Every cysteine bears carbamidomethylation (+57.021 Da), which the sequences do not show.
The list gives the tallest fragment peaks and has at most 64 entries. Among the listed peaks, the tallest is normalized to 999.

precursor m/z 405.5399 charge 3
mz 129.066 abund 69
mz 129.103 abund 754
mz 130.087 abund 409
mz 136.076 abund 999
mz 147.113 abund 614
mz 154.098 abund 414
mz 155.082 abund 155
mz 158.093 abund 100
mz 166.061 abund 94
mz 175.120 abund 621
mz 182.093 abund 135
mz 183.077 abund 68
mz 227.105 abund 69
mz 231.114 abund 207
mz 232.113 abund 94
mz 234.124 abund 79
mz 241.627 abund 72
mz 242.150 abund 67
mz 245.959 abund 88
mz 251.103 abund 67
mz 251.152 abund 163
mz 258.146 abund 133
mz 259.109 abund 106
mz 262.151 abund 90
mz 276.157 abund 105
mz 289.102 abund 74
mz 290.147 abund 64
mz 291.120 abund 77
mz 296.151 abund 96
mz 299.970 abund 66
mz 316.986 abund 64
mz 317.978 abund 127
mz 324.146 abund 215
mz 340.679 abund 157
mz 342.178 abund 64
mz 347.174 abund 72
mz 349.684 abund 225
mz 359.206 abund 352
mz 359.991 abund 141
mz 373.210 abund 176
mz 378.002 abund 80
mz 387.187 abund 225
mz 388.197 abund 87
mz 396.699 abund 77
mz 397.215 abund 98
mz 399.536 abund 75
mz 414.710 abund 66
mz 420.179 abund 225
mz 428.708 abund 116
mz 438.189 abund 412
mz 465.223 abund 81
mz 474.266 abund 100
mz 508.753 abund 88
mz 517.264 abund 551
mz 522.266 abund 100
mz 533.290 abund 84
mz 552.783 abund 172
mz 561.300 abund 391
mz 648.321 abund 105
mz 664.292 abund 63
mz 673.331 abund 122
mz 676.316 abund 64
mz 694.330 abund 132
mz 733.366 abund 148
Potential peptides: no confident match
Measured neutral mass: 1213.598 Da

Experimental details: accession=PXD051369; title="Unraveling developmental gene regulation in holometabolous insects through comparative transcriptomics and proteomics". The biological material was derived from Bombyx mori. Sample conditions: material: whole animal; time: pupa, day 3 post-pupation; stage: pupa. Enzyme: trypsin. Measured on Orbitrap Exploris 480 (HCD).